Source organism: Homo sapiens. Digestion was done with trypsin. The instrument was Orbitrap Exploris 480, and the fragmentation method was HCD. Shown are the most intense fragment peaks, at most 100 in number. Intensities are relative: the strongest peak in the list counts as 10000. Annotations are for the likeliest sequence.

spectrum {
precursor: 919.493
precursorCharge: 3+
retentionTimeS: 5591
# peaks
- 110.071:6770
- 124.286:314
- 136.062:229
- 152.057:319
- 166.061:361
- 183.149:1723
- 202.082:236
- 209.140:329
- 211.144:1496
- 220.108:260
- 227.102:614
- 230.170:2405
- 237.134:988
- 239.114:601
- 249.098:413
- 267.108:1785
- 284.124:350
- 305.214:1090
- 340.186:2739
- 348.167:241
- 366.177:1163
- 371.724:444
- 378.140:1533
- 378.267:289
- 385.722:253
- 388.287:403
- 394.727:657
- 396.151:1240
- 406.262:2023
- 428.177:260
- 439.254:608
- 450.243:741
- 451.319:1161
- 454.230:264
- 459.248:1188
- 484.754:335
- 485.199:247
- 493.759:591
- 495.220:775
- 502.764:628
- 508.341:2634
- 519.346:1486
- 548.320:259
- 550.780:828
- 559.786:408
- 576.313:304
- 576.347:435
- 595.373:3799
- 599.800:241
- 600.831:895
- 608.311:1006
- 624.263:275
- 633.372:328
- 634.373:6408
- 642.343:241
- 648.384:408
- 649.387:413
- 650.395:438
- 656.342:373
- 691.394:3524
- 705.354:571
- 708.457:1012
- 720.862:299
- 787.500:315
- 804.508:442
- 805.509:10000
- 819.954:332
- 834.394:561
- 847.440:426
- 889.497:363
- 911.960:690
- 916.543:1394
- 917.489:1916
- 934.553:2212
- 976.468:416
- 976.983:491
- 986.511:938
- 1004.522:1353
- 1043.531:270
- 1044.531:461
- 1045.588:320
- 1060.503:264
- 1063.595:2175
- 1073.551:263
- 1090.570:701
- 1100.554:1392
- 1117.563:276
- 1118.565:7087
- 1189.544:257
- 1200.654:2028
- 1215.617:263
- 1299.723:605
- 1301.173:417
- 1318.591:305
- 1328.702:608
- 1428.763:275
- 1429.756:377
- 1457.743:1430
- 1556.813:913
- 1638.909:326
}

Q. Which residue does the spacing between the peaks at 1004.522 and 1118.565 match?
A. Gap of 114.043 observed, consistent with residue mass 114.043 for asparagine (N).

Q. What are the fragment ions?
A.
451.319 y1
508.341 y2
595.373 y3
708.457 y4
805.509 y5
934.553 y6
1063.595 y7
1200.654 y8
600.831 y8^2
1299.723 y9
1428.763 y10
1638.909 y12
819.954 y12^2
406.262 b1
519.346 b2
634.373 b3
691.394 b4
917.489 b6
1004.522 b7
1118.565 b8
1215.617 b9
1328.702 b10
1457.743 b11
1556.813 b12
847.440 b13^2
911.960 b14^2
787.500 y5-H2O
916.543 y6-H2O
1045.588 y7-H2O
986.511 b7-H2O
1100.554 b8-H2O
378.267 a1
889.497 a6
1090.570 a8
1429.756 a11
183.149 internal PL-CO
202.082 internal SN
209.140 internal VH-CO
211.144 internal PL
227.102 internal PE
237.134 internal VH
239.114 internal HE-CO
249.098 internal HE-H2O
267.108 internal HE
284.124 internal GPE
340.186 internal PLE
348.167 internal EVH-H2O
366.177 internal EVH
378.140 internal HEE-H2O
396.151 internal HEE
428.177 internal PESN
439.254 internal PLEV
454.230 internal NPLE
495.220 internal EVHE
576.313 internal PLEVH
705.354 internal PLEVHE
110.071 Imm-H
305.214 tag ion

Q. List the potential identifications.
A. [+304.2071]-TLDGPESNPLEVHEEPLSGK[+304.2071] (prob. 99%)

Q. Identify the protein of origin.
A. Raftlin (RFTN1, Q14699), residues 257 to 276.

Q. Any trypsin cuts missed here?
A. None were missed.

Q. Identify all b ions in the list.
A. b1, b2, b3, b4, b6, b7, b8, b9, b10, b11, b12, b13 and b14.

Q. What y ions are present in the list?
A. y1, y2, y3, y4, y5, y6, y7, y8, y9, y10 and y12.